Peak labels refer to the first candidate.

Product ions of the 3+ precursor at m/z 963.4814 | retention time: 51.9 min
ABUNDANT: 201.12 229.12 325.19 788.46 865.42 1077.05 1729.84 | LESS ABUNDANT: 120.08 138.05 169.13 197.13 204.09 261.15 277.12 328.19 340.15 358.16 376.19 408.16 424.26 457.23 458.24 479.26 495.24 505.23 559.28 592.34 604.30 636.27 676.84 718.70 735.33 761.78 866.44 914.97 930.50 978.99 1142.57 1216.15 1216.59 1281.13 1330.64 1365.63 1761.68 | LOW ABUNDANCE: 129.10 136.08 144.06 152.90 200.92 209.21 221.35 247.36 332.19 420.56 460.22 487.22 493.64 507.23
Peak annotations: [(120.08, "imm(F)"), (129.10, "y1-H2O"), (169.13, "internal PV-CO"), (197.13, "internal PV"), (201.12, "a2"), (229.12, "b2"), (261.15, "y2"), (277.12, "internal EF"), (325.19, "internal PVQ"), (328.19, "b3"), (332.19, "y3"), (340.15, "internal EVE-H2O"), (358.16, "internal EVE"), (376.19, "internal VEF"), (408.16, "internal EFM"), (424.26, "internal PVQV"), (457.23, "b4"), (479.26, "y4"), (505.23, "internal EVEF"), (507.23, "internal VEFM"), (592.34, "y5"), (604.30, "b5"), (788.46, "y7"), (865.42, "y15++"), (914.97, "y16++"), (978.99, "y17++"), (1077.05, "y19++"), (1142.57, "y20++"), (1729.84, "y15")]
Peptide call: VEVEFMPVQVPNDEEKNDPVLFANK via the M+1 peak
Probability correct: 90%
Chemical formula: C129H199N31O42S; Backbone bonds with an ion: 13 of 24; Protein match: Lysophosphatidylcholine acyltransferase 2 (LPCAT2, Q7L5N7); Location: 281-305; Organism: Homo sapiens; Precursor neutral mass: 2887.422 Da (M+1 peak); Order not fixed by the main ion series: V1-E2, P7-V8, P11-D18, P19-V20, N24-K25

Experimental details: Taxon: Homo sapiens. Protease used: trypsin. MS/MS fragmentation: HCD.